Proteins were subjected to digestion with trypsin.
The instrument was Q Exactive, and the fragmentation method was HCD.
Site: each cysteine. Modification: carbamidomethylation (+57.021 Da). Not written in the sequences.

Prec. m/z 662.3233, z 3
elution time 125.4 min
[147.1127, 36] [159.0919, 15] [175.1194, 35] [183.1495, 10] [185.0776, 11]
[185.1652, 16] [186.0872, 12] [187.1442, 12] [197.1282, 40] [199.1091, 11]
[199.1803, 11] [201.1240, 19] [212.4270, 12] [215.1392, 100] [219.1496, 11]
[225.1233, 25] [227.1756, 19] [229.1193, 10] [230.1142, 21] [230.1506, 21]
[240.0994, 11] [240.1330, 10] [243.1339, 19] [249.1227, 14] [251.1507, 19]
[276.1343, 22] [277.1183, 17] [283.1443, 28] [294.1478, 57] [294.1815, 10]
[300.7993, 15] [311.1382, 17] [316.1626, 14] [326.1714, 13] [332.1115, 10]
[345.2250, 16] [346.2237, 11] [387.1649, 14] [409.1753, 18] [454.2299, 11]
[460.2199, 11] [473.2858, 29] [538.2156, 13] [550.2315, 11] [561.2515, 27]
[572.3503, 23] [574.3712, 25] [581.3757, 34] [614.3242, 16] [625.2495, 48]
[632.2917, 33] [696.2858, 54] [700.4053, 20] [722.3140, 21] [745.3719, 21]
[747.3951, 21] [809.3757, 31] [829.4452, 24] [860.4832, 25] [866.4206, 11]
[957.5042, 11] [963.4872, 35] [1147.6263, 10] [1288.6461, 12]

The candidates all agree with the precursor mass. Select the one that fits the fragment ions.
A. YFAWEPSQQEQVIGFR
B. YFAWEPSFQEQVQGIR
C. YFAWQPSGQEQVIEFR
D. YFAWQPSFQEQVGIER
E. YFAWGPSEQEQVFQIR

The answer is B.

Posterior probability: 99%
Fragment assignments: immonium W (159.09); y1 (175.12); a2 (283.14); b2 (311.14); y3 (345.23); y4 (473.29); y5 (572.35); y6 (700.41); y7 (829.45); y8 (957.50); y11 (1288.65)